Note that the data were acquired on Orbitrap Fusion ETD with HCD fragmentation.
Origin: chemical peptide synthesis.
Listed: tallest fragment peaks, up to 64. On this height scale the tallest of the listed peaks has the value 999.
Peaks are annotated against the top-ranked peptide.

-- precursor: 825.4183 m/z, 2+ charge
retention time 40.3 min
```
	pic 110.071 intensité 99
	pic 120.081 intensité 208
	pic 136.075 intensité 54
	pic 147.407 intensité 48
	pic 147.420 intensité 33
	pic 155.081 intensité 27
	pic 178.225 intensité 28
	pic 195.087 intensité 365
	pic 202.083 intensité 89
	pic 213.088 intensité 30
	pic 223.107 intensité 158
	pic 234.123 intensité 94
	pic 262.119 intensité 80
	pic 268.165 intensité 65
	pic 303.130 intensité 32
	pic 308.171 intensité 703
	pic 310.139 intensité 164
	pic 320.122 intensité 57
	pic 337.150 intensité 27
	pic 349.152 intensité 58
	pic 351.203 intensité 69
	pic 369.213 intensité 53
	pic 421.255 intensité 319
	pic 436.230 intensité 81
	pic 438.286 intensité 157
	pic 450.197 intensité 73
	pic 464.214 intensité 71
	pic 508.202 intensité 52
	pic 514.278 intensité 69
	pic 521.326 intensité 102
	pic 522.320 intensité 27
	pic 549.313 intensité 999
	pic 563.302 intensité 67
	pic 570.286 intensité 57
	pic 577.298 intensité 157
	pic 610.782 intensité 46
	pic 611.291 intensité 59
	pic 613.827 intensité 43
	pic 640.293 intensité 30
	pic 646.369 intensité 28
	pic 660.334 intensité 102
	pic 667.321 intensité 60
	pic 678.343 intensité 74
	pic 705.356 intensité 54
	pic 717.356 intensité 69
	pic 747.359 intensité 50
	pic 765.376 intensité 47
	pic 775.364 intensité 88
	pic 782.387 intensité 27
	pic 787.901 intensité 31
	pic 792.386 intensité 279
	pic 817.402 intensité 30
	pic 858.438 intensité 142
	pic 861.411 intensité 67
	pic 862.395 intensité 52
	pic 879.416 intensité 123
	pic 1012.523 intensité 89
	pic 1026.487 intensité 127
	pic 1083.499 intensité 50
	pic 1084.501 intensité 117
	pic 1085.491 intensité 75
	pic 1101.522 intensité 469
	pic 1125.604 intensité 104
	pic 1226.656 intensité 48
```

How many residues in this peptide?
Residue count: 16.

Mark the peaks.
223.107 y2 | 337.150 y3 | 792.386 y8 | 1101.522 y11 | 195.087 b2 | 308.171 b3 | 421.255 b4 | 549.313 b5 | 646.369 b6 | 858.438 b8 | 1012.523 b10 | 1125.604 b11 | 563.302 b11(2+) | 1226.656 b12 | 613.827 b12(2+) | 787.901 b15(2+) | 320.122 y3-NH3 | 508.202 y5-NH3 | 775.364 y8-NH3 | 1083.499 y11-H2O | 1084.501 y11-NH3 | 705.356 b14-H2O(2+) | 155.081 int PG | 202.083 int SN | 213.088 int PD | 234.123 int NF-CO | 262.119 int NF | 268.165 int PGL | 303.130 int TSN | 310.139 int PPD | 349.152 int SNF | 369.213 int PGLT | 450.197 int TSNF | 464.214 int PPDPG | 570.286 int PGLTSN | 577.298 int PPDPGL | 110.071 immonium H | 120.081 immonium F | 1085.491 y11-NH3 iso1

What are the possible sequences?
GHLLQPPDPGLTSNFG
Confidence: 99%

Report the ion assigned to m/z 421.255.
Ion: b4. m/z: 421.255. Corresponds to the first 4 residues (GHLL), charge 1+.

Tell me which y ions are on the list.
y2, y3, y8 and y11.